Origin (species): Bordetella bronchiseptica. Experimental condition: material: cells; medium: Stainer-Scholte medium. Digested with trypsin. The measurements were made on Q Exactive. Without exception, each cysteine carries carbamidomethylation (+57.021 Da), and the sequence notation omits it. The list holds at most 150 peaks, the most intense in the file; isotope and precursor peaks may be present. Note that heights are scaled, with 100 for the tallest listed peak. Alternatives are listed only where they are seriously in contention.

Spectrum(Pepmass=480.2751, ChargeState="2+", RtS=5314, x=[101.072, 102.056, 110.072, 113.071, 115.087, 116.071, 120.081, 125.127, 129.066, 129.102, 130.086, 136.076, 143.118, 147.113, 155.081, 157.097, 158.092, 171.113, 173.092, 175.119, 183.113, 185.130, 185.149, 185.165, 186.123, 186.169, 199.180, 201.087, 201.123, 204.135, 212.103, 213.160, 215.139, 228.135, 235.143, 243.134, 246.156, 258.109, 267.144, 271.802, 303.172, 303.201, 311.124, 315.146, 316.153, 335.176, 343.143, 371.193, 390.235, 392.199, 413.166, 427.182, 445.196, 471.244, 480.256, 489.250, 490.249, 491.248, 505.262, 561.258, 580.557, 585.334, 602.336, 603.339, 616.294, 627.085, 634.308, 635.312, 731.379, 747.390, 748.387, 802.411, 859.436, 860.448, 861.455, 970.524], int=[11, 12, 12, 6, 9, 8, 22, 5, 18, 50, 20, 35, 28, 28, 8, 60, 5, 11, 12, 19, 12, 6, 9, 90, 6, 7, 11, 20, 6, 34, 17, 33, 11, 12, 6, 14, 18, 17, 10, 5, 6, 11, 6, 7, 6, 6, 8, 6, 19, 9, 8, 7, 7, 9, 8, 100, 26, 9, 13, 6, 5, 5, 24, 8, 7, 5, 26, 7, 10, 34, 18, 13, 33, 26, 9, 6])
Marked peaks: 147.11 [y1], 204.14 [y2], 303.20 [y3], 390.24 [y4], 505.26 [y5], 634.31 [y6], 747.39 [y7], 213.16 [b2], 129.10 [y1-18], 130.09 [y1-17], 186.12 [y2-18], 616.29 [y6-18], 185.17 [a2], 445.20 [int IEDS], 471.24 [int LIED], 102.06 [imm(E)], 186.17 [a2 isotope], 635.31 [y6 isotope], 748.39 [y7 isotope]
Ranked matches:
- VLIEDSVGK (secure, 99%)
PTMs: none; Formula: C42H74N10O15; Calculated mass: 958.5335 Da; Backbone bonds with an ion: 7 of 8; Measured neutral mass: 958.536 Da
Looks chimeric with: VGAELPGGMK (2+), giving 157.10 [b2], 228.14 [b3], 335.18 [y3], 392.20 [y4], 489.25 [y5], 602.34 [y6], 731.38 [y7], 802.41 [y8], 859.44 [y9]